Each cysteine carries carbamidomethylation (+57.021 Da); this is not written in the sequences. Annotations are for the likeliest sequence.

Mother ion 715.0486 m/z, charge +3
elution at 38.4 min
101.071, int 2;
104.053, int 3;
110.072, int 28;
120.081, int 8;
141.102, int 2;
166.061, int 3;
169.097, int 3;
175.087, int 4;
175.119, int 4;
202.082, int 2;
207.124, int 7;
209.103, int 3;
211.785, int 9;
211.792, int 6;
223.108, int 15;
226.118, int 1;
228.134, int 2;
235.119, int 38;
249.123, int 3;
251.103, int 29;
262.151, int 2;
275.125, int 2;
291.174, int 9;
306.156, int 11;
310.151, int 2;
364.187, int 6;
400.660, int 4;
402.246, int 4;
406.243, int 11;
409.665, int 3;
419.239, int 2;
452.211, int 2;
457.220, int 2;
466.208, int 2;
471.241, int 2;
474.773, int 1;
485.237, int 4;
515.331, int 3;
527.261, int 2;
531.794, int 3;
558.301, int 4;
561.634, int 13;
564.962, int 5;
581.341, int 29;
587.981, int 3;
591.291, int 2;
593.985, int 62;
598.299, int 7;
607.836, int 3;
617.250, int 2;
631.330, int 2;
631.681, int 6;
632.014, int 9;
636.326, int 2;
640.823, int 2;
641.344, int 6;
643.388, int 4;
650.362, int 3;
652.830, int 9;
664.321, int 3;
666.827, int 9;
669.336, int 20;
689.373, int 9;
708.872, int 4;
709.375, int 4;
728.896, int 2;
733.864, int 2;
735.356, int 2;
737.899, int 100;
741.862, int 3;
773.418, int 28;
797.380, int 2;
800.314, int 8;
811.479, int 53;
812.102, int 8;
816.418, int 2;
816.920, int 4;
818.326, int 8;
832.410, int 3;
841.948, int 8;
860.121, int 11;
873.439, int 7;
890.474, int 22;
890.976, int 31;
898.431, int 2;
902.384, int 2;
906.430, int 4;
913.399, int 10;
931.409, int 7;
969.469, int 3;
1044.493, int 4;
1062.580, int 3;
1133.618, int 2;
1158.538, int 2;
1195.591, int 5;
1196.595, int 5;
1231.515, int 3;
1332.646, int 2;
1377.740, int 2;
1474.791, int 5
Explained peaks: y1 +R = 175.12, y4 +GLG = 402.25, y5 +L = 515.33, y6 +Q = 643.39, y8 +PA = 811.48, y8 2+ = 406.24, y9 2+ +H = 474.77, y11 +GG = 1062.58, y11 2+ = 531.79, y12 +A = 1133.62, y14 +PF = 1377.74, y14 2+ = 689.37, y15 +P = 1474.79, y15 2+ = 737.90, y16 2+ +A = 773.42, y17 2+ +H = 841.95, y18 2+ +P = 890.47, y18 3+ = 593.99, y19 3+ +L = 631.68, b2 +SY = 251.10, b3 +L = 364.19, b5 +PH = 598.30, b6 +A = 669.34, b12 = 1195.59, b13 +H = 1332.65, b13 2+ = 666.83, b15-H2O 2+ = 741.86, a2 = 223.11, a6 = 641.34, parent-NH3 3+ = 709.38, AP-CO internal = 141.10, AP internal = 169.10, PH-CO internal = 207.12, HA internal = 209.10, GLG internal = 228.13, PH internal = 235.12, PHA internal = 306.16, LPHA internal = 419.24, PPFAGG internal = 527.26, immonium Q = 101.07, immonium H = 110.07, immonium F = 120.08, y19 3+ M+1 = 632.01, y18 2+ M+1 = 890.98, b12 M+1 = 1196.60
First choice: SYLPHAPPFAGGHPAQLGLGR, confident, 99%
Elemental formula: C99H147N29O25
Calculated monoisotopic mass: 2142.1123 Da
Backbone bonds with an ion: 14 of 20
Organism: Homo sapiens
Residues whose order the peaks leave open: S1-Y2, P8-F9, P14-A15, G18-G20

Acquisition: The sample was prepared from Homo sapiens. Conditions of this sample: strain: U2OS; material: cells; extract: SUMO-modified peptides enriched; method: Q Exactive HF, fractionated; fraction: fraction 6. Peptide fragmentation: HCD.